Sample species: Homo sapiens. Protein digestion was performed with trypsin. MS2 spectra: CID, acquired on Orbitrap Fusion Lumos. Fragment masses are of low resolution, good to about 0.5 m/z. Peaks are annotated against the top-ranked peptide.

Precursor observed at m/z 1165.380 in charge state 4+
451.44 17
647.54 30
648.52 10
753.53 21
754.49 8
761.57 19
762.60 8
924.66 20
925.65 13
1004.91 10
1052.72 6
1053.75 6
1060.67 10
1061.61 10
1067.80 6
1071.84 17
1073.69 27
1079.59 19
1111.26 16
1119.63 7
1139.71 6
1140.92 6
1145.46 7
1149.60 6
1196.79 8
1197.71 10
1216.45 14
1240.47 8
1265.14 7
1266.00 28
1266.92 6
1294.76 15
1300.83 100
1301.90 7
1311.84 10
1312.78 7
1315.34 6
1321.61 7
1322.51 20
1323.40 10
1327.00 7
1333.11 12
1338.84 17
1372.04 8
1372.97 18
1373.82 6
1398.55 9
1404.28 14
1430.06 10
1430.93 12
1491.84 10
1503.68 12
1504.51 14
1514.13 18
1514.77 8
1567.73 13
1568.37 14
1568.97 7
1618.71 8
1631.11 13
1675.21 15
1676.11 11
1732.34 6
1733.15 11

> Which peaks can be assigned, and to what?
451.44 y1 +K[TMTpro], 647.54 y3 +PV, 761.57 y4 +N, 924.66 y5 +Y, 1052.72 y6 +Q, 1139.71 y7 +S, 1196.79 y8 +G, 1311.84 y9 +D, 753.53 b4, 1060.67 b7 +PPL, 1004.91 b16(2+), 1430.06 b24(2+), 1503.68 b25(2+) +F, 1567.73 b26(2+) +Q, 1732.34 b29(2+) +TLD, 1294.76 y9-NH3, 648.52 y3 isotope, 754.49 b4 isotope, 762.60 y4 isotope, 925.65 y5 isotope

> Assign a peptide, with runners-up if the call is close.
[TMTpro]-STFLPPLPTSVQNLAHPPEVVLTDFQTLDGSQYNPVK[TMTpro]
Reliability: 99%

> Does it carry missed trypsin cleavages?
Zero missed sites.